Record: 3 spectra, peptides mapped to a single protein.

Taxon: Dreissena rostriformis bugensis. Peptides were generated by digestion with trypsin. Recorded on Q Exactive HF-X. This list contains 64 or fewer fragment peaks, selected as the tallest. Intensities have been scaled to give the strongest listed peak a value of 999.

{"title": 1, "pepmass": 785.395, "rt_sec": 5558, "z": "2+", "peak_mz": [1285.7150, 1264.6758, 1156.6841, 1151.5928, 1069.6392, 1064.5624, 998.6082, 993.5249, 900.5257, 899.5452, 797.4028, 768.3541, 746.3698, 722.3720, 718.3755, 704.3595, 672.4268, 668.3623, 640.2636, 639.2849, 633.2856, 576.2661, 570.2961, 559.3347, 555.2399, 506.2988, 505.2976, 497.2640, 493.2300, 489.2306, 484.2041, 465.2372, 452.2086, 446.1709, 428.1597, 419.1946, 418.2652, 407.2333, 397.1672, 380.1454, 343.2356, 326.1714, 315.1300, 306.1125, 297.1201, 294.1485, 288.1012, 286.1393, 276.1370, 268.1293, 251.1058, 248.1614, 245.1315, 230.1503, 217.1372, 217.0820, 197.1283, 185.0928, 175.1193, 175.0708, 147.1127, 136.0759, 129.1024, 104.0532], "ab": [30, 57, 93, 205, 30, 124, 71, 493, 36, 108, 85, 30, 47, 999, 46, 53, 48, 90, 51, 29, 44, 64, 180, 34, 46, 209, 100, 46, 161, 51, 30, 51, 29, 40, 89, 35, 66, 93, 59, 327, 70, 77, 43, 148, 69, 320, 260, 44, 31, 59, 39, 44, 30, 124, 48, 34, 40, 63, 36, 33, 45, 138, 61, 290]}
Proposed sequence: SSMLSAPVEYSGITK
Conf.: near certain
Other contenders: none
What each peak is:
| m/z | ion |
|---|---|
| 147.1127 | y1 |
| 248.1614 | y2 |
| 418.2652 | y4 |
| 505.2976 | y5 |
| 668.3623 | y6 |
| 797.4028 | y7 |
| 993.5249 | y9 |
| 497.2640 | y9²⁺ |
| 1064.5624 | y10 |
| 1151.5928 | y11 |
| 1264.6758 | y12 |
| 175.0708 | b2 |
| 306.1125 | b3 |
| 419.1946 | b4 |
| 129.1024 | y1-H2O |
| 230.1503 | y2-H2O |
| 343.2356 | y3-H2O |
| 288.1012 | b3-H2O |
| 326.1714 | int. PVE |
| 380.1454 | int. EYS |
| 489.2306 | int. PVEY |
| 576.2661 | int. PVEYS |
| 633.2856 | int. PVEYSG |
| 104.0532 | immonium M |
| 136.0759 | immonium Y |

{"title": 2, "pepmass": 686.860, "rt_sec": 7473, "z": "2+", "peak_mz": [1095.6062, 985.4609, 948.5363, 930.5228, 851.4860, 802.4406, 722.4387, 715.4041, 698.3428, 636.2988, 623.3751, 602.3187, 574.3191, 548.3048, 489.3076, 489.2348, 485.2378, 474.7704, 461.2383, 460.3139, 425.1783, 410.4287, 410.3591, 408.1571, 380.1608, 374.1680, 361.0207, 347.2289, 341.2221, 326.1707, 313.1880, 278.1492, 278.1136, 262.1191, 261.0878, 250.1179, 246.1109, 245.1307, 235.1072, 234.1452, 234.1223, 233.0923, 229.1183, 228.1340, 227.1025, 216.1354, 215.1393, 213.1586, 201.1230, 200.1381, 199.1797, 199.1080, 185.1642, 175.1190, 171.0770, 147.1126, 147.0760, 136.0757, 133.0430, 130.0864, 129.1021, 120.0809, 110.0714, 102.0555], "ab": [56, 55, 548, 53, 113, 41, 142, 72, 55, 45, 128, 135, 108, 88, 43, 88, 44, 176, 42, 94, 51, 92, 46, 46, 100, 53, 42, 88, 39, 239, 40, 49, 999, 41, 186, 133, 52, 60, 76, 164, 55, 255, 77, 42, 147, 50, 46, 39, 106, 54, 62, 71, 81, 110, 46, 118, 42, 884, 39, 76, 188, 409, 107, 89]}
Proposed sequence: YNFPEVYLLSK
Conf.: near certain
Other contenders: none
What each peak is:
| m/z | ion |
|---|---|
| 147.1126 | y1 |
| 234.1452 | y2 |
| 347.2289 | y3 |
| 460.3139 | y4 |
| 623.3751 | y5 |
| 722.4387 | y6 |
| 851.4860 | y7 |
| 948.5363 | y8 |
| 474.7704 | y8²⁺ |
| 1095.6062 | y9 |
| 548.3048 | y9²⁺ |
| 278.1136 | b2 |
| 425.1783 | b3 |
| 129.1021 | y1-H2O |
| 130.0864 | y1-NH3 |
| 216.1354 | y2-H2O |
| 930.5228 | y8-H2O |
| 261.0878 | b2-NH3 |
| 408.1571 | b3-NH3 |
| 250.1179 | a2 |
| 199.1080 | int. PE-CO |
| 201.1230 | int. LS |
| 227.1025 | int. PE |
| 229.1183 | int. EV |
| 234.1223 | int. NF-CO |
| 262.1191 | int. NF |
| 326.1707 | int. PEV |
| 374.1680 | int. FPE |
| 489.2348 | int. PEVY |
| 489.3076 | int. VYLL |
| 602.3187 | int. PEVYL |
| 715.4041 | int. PEVYLL |
| 102.0555 | immonium E |
| 120.0809 | immonium F |
| 136.0757 | immonium Y |

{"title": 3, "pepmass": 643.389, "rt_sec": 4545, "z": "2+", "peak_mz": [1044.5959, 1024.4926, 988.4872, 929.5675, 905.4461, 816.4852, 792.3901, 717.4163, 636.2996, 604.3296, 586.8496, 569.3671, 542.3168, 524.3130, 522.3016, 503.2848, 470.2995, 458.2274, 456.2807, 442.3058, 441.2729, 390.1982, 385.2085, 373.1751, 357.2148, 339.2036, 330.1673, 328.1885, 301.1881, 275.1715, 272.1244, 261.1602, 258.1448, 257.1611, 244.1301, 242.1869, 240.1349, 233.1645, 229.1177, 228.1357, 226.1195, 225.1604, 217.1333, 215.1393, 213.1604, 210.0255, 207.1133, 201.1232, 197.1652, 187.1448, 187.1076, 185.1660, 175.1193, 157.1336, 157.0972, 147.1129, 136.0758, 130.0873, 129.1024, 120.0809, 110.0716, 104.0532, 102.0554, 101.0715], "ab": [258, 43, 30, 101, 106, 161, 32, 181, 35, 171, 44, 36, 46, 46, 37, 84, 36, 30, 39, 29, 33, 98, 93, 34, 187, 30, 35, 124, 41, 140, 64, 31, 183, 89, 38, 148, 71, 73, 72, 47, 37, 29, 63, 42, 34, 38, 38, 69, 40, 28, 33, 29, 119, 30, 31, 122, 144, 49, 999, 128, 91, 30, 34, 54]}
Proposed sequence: LKDIVITLDQK
Conf.: near certain
Other contenders: none
What each peak is:
| m/z | ion |
|---|---|
| 147.1129 | y1 |
| 275.1715 | y2 |
| 390.1982 | y3 |
| 503.2848 | y4 |
| 604.3296 | y5 |
| 717.4163 | y6 |
| 816.4852 | y7 |
| 929.5675 | y8 |
| 1044.5959 | y9 |
| 586.8496 | y10²⁺ |
| 242.1869 | b2 |
| 357.2148 | b3 |
| 470.2995 | b4 |
| 569.3671 | b5 |
| 129.1024 | y1-H2O |
| 130.0873 | y1-NH3 |
| 257.1611 | y2-H2O |
| 258.1448 | y2-NH3 |
| 373.1751 | y3-NH3 |
| 456.2807 | y8-H2O²⁺ |
| 225.1604 | b2-NH3 |
| 339.2036 | b3-H2O |
| 442.3058 | a4 |
| 328.1885 | int. DIV |
| 330.1673 | int. TLD |
| 441.2729 | int. DIVI |
| 458.2274 | int. TLDQ |
| 101.0715 | immonium Q |

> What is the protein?
VWFD domain-containing protein (DPMN_105036, A0A9D4H8U5, Dreissena polymorpha).